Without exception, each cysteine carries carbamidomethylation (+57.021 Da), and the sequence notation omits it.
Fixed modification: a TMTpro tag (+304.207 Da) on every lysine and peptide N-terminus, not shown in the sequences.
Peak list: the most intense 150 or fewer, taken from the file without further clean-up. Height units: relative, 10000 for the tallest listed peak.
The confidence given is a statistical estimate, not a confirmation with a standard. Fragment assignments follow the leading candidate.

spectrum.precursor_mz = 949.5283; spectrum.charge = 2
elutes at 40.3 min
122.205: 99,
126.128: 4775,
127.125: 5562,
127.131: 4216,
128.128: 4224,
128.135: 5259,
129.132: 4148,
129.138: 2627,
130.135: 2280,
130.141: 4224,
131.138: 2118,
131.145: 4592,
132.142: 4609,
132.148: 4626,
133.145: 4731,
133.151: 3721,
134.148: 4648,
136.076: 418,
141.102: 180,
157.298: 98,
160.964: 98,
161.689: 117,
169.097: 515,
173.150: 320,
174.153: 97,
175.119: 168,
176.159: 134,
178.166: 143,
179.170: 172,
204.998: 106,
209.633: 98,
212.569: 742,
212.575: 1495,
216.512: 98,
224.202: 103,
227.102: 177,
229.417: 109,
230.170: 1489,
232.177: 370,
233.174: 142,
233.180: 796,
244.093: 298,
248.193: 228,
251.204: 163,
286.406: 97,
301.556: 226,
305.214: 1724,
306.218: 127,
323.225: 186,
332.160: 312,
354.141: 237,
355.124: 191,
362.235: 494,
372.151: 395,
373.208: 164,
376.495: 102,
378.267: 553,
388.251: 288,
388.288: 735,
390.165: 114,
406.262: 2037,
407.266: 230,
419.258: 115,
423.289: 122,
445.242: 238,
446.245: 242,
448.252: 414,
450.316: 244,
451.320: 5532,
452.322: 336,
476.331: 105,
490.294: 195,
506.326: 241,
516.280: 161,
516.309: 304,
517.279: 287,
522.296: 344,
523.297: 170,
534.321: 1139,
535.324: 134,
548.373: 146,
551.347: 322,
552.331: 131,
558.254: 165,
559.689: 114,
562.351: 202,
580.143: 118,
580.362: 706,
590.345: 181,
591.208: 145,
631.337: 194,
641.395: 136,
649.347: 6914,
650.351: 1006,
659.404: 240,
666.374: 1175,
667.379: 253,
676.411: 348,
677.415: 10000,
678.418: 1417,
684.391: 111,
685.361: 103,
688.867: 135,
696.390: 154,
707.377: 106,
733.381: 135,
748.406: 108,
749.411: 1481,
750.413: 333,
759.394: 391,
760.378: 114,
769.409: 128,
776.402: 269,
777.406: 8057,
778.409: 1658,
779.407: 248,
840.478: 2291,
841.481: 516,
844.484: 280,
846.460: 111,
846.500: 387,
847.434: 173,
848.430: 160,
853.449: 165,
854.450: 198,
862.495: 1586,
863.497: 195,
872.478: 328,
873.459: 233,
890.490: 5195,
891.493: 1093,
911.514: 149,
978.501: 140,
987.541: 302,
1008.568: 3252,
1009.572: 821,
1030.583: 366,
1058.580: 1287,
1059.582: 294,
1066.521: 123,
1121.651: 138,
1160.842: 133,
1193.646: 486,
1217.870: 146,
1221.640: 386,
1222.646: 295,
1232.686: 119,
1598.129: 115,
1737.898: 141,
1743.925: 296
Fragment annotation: y(1) at 451.320, y(2) at 580.362, y(3) at 677.415, y(4) at 840.478, y(5) at 911.514, y(6) at 1008.568, y(7) at 1121.651, b(1) at 406.262, b(2) at 534.321, b(3) at 649.347, b(4) at 777.406, b(5) at 890.490, b(6) at 987.541, b(7) at 1058.580, b(8) at 1221.640, y(2)-H2O at 562.351, y(3)-H2O at 659.404, y(8)-NH3 at 1232.686, b(2)-H2O at 516.309, b(3)-H2O at 631.337, b(4)-H2O at 759.394, b(4)-NH3 at 760.378, b(5)-H2O at 872.478, b(5)-NH3 at 873.459, a(1) at 378.267, a(2) at 506.326, a(4) at 749.411, a(5) at 862.495, a(7) at 1030.583, a(8) at 1193.646, internal PA-CO at 141.102, internal PA at 169.097, internal PE at 227.102, internal QD at 244.093, internal PAY at 332.160, internal QDQ at 372.151, internal YPE at 390.165, internal LPAY at 445.242, internal PAYPE at 558.254, imm(Y) at 136.076, whole tag at 305.214, reporter at 126.128, reporter at 127.125, reporter at 127.131, reporter at 128.128, reporter at 128.135, reporter at 129.132, reporter at 129.138, reporter at 130.135, reporter at 130.141, reporter at 131.138, reporter at 131.145, reporter at 132.142, reporter at 132.148, reporter at 133.145, reporter at 133.151, reporter at 134.148, whole tag isotope at 306.218, b(1) isotope at 407.266, y(1) isotope at 452.322, b(2) isotope at 535.324, b(3) isotope at 650.351, y(3) isotope at 678.418, a(4) isotope at 750.413, b(4) isotope at 778.409, b(4) 2nd isotope at 779.407, y(4) isotope at 841.481, a(5) isotope at 863.497, b(5) isotope at 891.493, y(6) isotope at 1009.572, b(7) isotope at 1059.582, b(8) isotope at 1222.646
Sequences that fit:
* TQDQLPAYPEK - 99%
Modifications: only the fixed ones | Calculated monoisotopic mass: 1897.0442 Da | Bond coverage: 10 of 10 | From protein: Trafficking protein particle complex subunit 8 (Trappc8, F1M9W9) | Location: 1215-1225 | Organism: Rattus norvegicus | Order not shown by the fragments: none

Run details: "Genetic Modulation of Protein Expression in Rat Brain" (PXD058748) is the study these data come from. Sample: Rattus norvegicus. Recorded for this sample: material: whole brain. Peptides were produced with trypsin as the protease. Fragmentation by HCD; spectra measured on Orbitrap Fusion.